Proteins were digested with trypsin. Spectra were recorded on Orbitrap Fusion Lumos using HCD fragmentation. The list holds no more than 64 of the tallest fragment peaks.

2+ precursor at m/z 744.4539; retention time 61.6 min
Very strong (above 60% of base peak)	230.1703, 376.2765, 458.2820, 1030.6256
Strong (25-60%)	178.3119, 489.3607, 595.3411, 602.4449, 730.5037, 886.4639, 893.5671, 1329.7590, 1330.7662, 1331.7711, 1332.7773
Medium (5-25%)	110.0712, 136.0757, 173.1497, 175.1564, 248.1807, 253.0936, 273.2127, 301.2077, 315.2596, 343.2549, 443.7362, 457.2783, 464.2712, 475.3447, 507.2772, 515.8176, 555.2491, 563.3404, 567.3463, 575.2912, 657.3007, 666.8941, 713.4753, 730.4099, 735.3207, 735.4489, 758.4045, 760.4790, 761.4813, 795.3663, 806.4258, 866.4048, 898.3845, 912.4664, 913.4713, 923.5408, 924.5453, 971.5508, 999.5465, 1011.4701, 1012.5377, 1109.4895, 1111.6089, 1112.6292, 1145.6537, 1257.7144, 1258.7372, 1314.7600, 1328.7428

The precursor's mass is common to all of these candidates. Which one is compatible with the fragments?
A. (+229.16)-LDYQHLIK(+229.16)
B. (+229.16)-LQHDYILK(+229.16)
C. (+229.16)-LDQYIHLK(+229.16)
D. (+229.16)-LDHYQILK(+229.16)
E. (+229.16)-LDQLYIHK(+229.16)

D.

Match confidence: 99%
Fragment annotation: 376.2765: y1, 489.3607: y2, 602.4449: y3, 730.5037: y4, 893.5671: y5, 1030.6256: y6, 515.8176: y6++, 1145.6537: y7, 343.2549: b1, 458.2820: b2, 595.3411: b3, 758.4045: b4, 886.4639: b5, 443.7362: b5++, 999.5465: b6, 1112.6292: b7, 713.4753: y4-NH3, 315.2596: a1, 567.3463: a3, 730.4099: a4, 971.5508: a6, 735.4489: p-H2O++, 253.0936: internal DH, 110.0712: immonium H, 136.0757: immonium Y, 230.1703: intact tag